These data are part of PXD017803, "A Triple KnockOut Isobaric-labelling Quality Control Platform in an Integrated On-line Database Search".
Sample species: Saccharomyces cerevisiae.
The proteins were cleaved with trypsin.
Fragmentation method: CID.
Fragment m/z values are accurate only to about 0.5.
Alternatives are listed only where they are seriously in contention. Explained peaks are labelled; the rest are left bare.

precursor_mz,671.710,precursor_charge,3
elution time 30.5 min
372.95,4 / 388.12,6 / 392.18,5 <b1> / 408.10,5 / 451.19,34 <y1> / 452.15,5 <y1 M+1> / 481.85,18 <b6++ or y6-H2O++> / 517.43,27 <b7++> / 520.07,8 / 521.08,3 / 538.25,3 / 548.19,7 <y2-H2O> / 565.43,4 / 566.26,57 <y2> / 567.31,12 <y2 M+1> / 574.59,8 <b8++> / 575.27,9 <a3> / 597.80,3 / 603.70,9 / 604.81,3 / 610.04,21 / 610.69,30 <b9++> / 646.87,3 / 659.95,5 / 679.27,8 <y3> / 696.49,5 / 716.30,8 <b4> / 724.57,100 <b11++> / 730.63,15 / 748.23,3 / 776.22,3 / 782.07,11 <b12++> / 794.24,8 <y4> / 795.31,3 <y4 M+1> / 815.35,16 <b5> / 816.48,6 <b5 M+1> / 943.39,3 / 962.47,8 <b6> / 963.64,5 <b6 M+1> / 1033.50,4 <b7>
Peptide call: [iTRAQ8plex]-SPNIVFADADLDK[iTRAQ8plex] 0.99
Share of listed intensity explained: 79% | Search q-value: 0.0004 | Order not shown by the fragments: P2-I4